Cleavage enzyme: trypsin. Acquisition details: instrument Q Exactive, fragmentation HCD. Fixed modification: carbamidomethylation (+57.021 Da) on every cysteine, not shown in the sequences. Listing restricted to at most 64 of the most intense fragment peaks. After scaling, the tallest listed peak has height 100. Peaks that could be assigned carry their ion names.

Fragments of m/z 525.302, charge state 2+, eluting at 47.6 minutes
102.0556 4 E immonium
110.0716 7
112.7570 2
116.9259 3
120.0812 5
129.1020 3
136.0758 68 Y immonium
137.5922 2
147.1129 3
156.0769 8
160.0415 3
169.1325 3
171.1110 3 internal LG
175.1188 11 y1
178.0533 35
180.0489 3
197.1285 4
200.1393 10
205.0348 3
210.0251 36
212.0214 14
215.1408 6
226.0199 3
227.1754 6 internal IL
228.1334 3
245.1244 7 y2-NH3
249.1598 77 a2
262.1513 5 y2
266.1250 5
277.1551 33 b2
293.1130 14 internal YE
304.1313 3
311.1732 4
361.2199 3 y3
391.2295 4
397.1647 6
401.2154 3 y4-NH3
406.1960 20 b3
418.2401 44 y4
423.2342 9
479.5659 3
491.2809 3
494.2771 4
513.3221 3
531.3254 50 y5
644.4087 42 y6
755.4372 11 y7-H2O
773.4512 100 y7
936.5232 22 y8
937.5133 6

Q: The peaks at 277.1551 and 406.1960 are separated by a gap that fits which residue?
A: Observed 129.0409, residue mass 129.0426, matched to glutamate (E).

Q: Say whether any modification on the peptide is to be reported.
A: No.

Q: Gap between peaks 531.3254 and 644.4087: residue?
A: Difference 113.0833, in line with leucine or isoleucine (L/I) (residue mass 113.0841).

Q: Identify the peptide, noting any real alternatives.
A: LYEILGVSR
How sure: very strong, 99%
Close rivals: none close

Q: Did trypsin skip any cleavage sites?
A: There are none.

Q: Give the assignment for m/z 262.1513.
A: m/z 262.1513 is assigned as y2, that is, the last 2 residues (SR), charge 1+.

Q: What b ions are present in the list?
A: b2 and b3.

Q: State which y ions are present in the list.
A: y1, y2, y3, y4, y5, y6, y7 and y8.